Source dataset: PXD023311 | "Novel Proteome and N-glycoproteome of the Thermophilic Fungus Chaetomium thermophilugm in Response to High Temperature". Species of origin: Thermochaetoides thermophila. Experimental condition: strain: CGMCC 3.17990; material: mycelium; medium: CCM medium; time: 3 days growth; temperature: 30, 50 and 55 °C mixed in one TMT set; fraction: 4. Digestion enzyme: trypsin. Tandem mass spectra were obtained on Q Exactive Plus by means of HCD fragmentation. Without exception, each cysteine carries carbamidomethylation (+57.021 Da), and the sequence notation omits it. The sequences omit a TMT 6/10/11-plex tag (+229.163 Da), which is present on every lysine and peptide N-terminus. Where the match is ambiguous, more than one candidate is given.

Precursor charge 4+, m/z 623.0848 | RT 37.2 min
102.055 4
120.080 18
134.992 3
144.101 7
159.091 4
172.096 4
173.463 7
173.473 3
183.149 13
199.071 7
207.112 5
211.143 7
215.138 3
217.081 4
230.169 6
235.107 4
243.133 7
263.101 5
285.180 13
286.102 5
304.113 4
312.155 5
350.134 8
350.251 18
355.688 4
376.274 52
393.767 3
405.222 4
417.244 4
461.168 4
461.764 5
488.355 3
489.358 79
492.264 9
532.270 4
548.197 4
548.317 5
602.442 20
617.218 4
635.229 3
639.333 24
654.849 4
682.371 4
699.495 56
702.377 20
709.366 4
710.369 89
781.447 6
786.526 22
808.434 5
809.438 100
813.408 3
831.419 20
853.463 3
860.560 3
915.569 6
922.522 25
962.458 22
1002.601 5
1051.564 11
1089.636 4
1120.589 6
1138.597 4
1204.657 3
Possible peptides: {"DFFAVLESFDSSESPILK": "99%"}
Modified residues: only the fixed ones | Elemental formula: C110[13C]8H179N21[15N]2O35 | Monoisotopic mass: 2488.3143 Da | Matched intensity: 79% | Backbone bonds with an ion: 16 of 17 | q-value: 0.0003 | Protein: Uncharacterized protein (CTHT_0016300, G0S281) | Measured neutral mass: 2488.310 Da | Order taken from the database: D1-F2
Annotated peaks:
102.055 4 Imm-E
120.080 18 Imm-F
134.992 3 unassigned
144.101 7 unassigned
159.091 4 unassigned
172.096 4 unassigned
173.463 7 unassigned
173.473 3 unassigned
183.149 13 internal PI-CO
199.071 7 internal ES-H2O
207.112 5 internal SF-CO
211.143 7 internal PI
215.138 3 internal LE-CO
217.081 4 internal ES
230.169 6 tag ion
235.107 4 internal SF
243.133 7 internal LE
263.101 5 internal FD
285.180 13 unassigned
286.102 5 internal SSE-H2O
304.113 4 internal SSE
312.155 5 unassigned
350.134 8 internal SFD
350.251 18 y4++
355.688 4 unassigned
376.274 52 y1
393.767 3 y5++
405.222 4 unassigned
417.244 4 unassigned
461.168 4 unassigned
461.764 5 unassigned
488.355 3 unassigned
489.358 79 y2
492.264 9 b2
532.270 4 unassigned
548.197 4 unassigned
548.317 5 unassigned
602.442 20 y3
617.218 4 unassigned
635.229 3 unassigned
639.333 24 b3
654.849 4 unassigned
682.371 4 a4
699.495 56 y4
702.377 20 unassigned
709.366 4 unassigned
710.369 89 b4
781.447 6 a5
786.526 22 y5
808.434 5 unassigned
809.438 100 b5
813.408 3 unassigned
831.419 20 unassigned
853.463 3 unassigned
860.560 3 unassigned
915.569 6 y6
922.522 25 b6
962.458 22 unassigned
1002.601 5 y7
1051.564 11 b7
1089.636 4 y8
1120.589 6 b8-H2O
1138.597 4 b8
1204.657 3 y9